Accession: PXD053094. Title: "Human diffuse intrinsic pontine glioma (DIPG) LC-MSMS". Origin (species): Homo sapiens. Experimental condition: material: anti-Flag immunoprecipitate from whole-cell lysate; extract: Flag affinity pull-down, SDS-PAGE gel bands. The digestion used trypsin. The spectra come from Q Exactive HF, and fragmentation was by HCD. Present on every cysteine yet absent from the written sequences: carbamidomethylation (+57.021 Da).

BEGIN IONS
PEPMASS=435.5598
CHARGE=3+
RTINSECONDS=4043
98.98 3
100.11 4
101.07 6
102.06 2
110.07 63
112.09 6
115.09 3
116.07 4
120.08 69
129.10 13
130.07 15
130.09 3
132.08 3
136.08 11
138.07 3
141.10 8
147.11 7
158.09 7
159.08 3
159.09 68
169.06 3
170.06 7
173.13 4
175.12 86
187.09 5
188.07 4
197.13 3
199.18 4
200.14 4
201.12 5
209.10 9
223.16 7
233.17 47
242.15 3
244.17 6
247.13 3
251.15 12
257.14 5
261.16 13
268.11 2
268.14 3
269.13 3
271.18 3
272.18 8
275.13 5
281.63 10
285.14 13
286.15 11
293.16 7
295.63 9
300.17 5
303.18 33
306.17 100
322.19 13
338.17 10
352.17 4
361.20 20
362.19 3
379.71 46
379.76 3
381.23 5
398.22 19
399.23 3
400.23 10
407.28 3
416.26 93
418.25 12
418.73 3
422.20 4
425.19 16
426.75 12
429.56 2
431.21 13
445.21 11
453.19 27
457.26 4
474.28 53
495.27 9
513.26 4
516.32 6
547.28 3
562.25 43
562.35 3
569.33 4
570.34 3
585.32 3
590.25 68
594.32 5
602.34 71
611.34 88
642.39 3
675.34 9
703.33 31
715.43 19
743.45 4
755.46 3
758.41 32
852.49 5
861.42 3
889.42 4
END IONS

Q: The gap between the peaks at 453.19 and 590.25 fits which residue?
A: The distance between the peaks is 137.06, which fits the residue mass of histidine (H), 137.06.

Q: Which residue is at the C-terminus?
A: Arginine, written R.

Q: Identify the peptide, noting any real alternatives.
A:
1) (pyro)-QGFHHLWLQR (99%)

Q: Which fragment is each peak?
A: 101.07 is imm Q; 110.07 is imm H; 112.09 is imm R-NH3; 120.08 is imm F; 158.09 is y1-NH3; 159.09 is imm W; 169.06 is b2; 175.12 is y1; 223.16 is int. HL-CO; 242.15 is int. LQ; 247.13 is int. HH-CO; 251.15 is int. HL; 257.14 is int. FH-CO; 272.18 is int. LW-CO; 275.13 is int. HH; 285.14 is int. FH; 286.15 is y2-NH3; 293.16 is y4-NH3++; 295.63 is b5++; 300.17 is int. LW; 303.18 is y2; 352.17 is b6++; 399.23 is y3-NH3; 416.26 is y3; 425.19 is a4; 426.75 is y6++; 429.56 is parent-H2O+++; 445.21 is b7++; 453.19 is b4; 495.27 is y7++; 562.25 is a5; 590.25 is b5; 602.34 is y4; 675.34 is a6; 703.33 is b6; 715.43 is y5; 852.49 is y6; 861.42 is a7; 889.42 is b7

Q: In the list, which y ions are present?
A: y1, y2, y3, y4, y5, y6 and y7.

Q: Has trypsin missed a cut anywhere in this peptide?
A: Missed sites: 0.

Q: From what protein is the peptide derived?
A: U3 small nucleolar RNA-associated protein 4 homolog (UTP4, Q969X6), residues 570 to 579.

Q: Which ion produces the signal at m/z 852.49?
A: The peak at m/z 852.49 is y6: the last 6 residues (HLWLQR), charge 1+.